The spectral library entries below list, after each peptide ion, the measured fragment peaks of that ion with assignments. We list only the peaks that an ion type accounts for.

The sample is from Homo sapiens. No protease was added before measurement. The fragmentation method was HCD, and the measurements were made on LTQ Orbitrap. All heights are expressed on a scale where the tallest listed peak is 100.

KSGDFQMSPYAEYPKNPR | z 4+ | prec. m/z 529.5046
120.080 37.26 (imm F)
136.075 52.49 (imm Y)
157.097 9.28 (int(SP-28))
173.092 3.87 (int(AE-28))
175.118 5.41 (y1)
185.091 7.19 (int(SP))
201.086 4.08 (int(AE))
207.112 6.42 (int(YA-28))
226.154 9.14 (int(PK))
233.128 38.43 (int(PY-28))
235.107 11.31 (int(YA))
255.144 3.80 (b3-18)
260.087 5.55 (int(SGD))
261.122 22.05 (int(PY))
272.171 12.96 (y2)
276.133 7.47 (int(FQ))
306.184 6.76 (y5^2+)
332.159 21.02 (b6^2+)
348.154 4.65 (int(SPY))
364.150 11.30 (int(YAE))
370.170 6.02 (b4-18)
386.213 8.26 (y3)
387.715 7.21 (y6^2+)
388.182 21.74 (b4)
412.211 24.78 (y10^3+)
419.192 3.90 (int(SPYA))
461.202 16.97 (int(PYAE))
487.755 25.44 (y8^2+)
514.309 7.25 (y4)
517.241 4.11 (b5-18)
535.251 20.92 (b5)
569.286 36.94 (y9^2+)
594.335 4.00 (y5-17)
611.361 84.13 (y5)
617.813 100.00 (y10^2+)
624.267 7.89 (int(PYAEY))
645.298 5.46 (b6-18)
646.280 13.87 (b6-17)
661.328 28.47 (y11^2+)
663.308 54.49 (b6)
726.848 4.29 (y12^2+)
727.349 4.48 (y12^2+ M+1)
774.424 40.26 (y6)
777.321 5.56 (b7-17)
794.348 21.30 (b7)
903.466 32.74 (y7)
974.503 48.73 (y8)
1137.565 21.83 (y9)
Match probability: 99%

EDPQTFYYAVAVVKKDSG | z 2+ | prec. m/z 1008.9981
120.080 7.83 (imm F)
136.075 18.92 (imm Y)
242.149 9.89 (int(AVA))
245.076 14.51 (b2)
270.180 20.07 (int(VAV))
309.154 73.92 (int(PQT-18))
324.118 8.60 (b3-18)
327.165 84.38 (int(PQT))
334.175 12.31 (int(YAV))
341.144 21.68 (int(DPQ))
341.217 19.49 (int(AVAV))
356.262 10.19 (int(VKK))
369.247 7.29 (int(VAVV))
372.221 10.41 (int(KKD))
398.169 12.69 (int(YYA))
405.211 18.53 (int(YAVA))
406.192 71.13 (y4)
412.184 7.37 (int(TFY))
452.175 13.59 (b4-18)
459.256 10.76 (int(KKDS))
470.185 7.21 (b4)
471.291 6.97 (int(VKKD))
474.232 20.00 (int(PQTF))
497.236 10.40 (int(YYAV))
516.274 6.82 (y5-18)
534.286 100.00 (y5)
545.236 10.73 (int(FYYA))
553.223 30.58 (b5-18)
571.237 16.35 (b5)
615.344 7.02 (y6-18)
633.355 71.55 (y6)
637.296 18.89 (int(PQTFY))
700.291 24.91 (b6-18)
718.303 17.46 (b6)
732.422 31.54 (y7)
803.459 49.82 (y8)
863.349 9.20 (b7-18)
877.950 6.93 (y16-18^2+)
878.454 13.35 (y16-17^2+)
881.364 17.15 (b7)
886.960 32.47 (y16^2+)
902.528 24.56 (y9)
973.565 46.25 (y10)
1136.627 55.37 (y11)
1299.690 51.55 (y12)
1446.756 37.03 (y13)
1547.806 36.86 (y14)
Match probability: 99%

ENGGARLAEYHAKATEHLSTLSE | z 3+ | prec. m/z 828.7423
110.071 96.39 (imm H)
136.075 31.13 (imm Y)
148.060 15.20 (y1)
171.075 7.09 (int(ST-18))
189.086 10.96 (int(ST))
201.122 11.18 (int(LS))
217.081 11.15 (y2-18)
226.081 10.41 (b2-18)
235.091 40.77 (y2)
251.149 11.03 (int(HL))
348.175 8.71 (y3)
599.781 42.46 (b11^2+)
635.301 25.46 (b12^2+)
699.345 22.96 (b13^2+)
725.859 18.15 (b14-18^2+)
734.865 8.47 (b14^2+)
769.393 10.41 (b8)
776.383 9.60 (b15-18^2+)
786.394 11.19 (y7)
822.735 6.68 (parent-18^3+)
849.909 14.28 (b16^2+)
870.442 14.00 (a9)
880.421 10.47 (b9-18)
898.435 83.84 (b9)
909.435 15.56 (b17-18^2+)
918.439 55.13 (b17^2+)
965.976 7.43 (b18-18^2+)
974.978 32.96 (b18^2+)
1018.497 15.92 (b19^2+)
1033.497 15.77 (a10)
1043.491 13.34 (b10-18)
1060.014 9.28 (b20-18^2+)
1061.497 100.00 (b10)
1069.017 7.42 (b20^2+)
1087.528 7.33 (y10)
1116.554 6.54 (b21-18^2+)
1170.555 7.75 (a11)
1198.551 26.73 (b11)
1241.602 7.72 (a12)
1269.589 14.07 (b12)
1286.648 12.89 (y12)
Match probability: 99%

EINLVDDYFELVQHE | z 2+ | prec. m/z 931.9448
110.071 13.71 (imm H)
120.080 14.66 (imm F)
136.075 23.34 (imm Y)
200.139 31.18 (int(IN-28))
215.138 36.96 (a2)
225.123 35.03 (b2-18)
228.133 29.59 (int(IN))
243.133 22.14 (b2)
266.122 7.45 (int(QH))
277.117 7.18 (int(FE))
285.118 55.91 (y2)
327.201 8.29 (int(NLV))
339.164 100.00 (b3-18)
357.175 68.65 (b3)
394.123 12.09 (int(DDY))
395.165 26.71 (y3-18)
396.148 29.42 (y3-17)
413.177 16.54 (y3)
442.262 12.23 (a4)
452.248 15.59 (b4-18)
470.259 11.25 (b4)
512.246 17.42 (y4)
625.330 21.52 (y5)
754.373 14.42 (y6)
901.438 8.77 (y7)
1179.519 10.16 (y9)
1294.546 31.18 (y10)
1393.620 20.32 (y11)
Match probability: 99%